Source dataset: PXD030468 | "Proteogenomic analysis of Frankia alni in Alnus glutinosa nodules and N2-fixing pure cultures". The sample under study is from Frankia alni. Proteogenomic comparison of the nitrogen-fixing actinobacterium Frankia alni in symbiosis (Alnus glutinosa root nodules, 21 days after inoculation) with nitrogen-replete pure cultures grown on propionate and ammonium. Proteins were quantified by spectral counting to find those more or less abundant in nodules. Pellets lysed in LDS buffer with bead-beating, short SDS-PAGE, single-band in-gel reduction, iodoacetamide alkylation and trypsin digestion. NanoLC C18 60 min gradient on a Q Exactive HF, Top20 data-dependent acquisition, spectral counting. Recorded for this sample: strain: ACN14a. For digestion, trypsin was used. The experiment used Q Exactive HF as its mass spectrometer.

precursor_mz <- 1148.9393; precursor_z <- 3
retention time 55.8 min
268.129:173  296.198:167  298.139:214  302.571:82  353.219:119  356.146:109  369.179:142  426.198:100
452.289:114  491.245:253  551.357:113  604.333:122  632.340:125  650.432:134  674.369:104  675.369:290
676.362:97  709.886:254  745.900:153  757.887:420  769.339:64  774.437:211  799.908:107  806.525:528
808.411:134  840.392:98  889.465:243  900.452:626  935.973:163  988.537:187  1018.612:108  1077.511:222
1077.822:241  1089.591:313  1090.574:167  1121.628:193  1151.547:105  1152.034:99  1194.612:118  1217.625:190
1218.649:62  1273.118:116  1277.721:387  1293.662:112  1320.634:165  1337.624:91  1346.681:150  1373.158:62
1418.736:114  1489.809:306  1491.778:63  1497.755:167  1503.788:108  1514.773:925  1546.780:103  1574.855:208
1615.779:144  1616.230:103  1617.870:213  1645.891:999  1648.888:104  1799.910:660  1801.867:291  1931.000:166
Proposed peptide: GVPVVVVRPN[Deamidated]STAPEAAPSTPAEQTVDVAISDAAK
Conf.: 0.95
Also possible: n/a
PTMs: deamidation on N10 | Monoisotopic mass: 3443.7784 Da | Mass error: +5.1 ppm | Matched intensity: 66% | Bonds covered: 20 of 34 | Precursor neutral mass: 3443.796 Da | Residues whose order the peaks leave open: G1-V4, P9-N10, S11-A13, P14-A16, P18-S19, P21-A22, S31-K35
Fragment matches:
ion	m/z
internal-VPV	296.198
internal-APE	298.139
b4	353.219
internal-APEA	369.179
internal-PAEQ	426.198
b5	452.289
y5	491.245
b6	551.357
y6	604.333
b7	650.432
y7	675.369
y15(2+)	757.887
y8	774.437
y16-NH3(2+)	799.908
b8	806.525
y16(2+)	808.411
y9	889.465
y18(2+)	900.452
y19(2+)	935.973
y10	988.537
b10	1018.612
y11	1089.591
y12	1217.625
b13	1277.721
y13	1346.681
y15-NH3	1497.755
y15	1514.773
y31(2+)	1546.780
b16	1574.855
b17	1645.891
y18	1799.910
b20	1931.000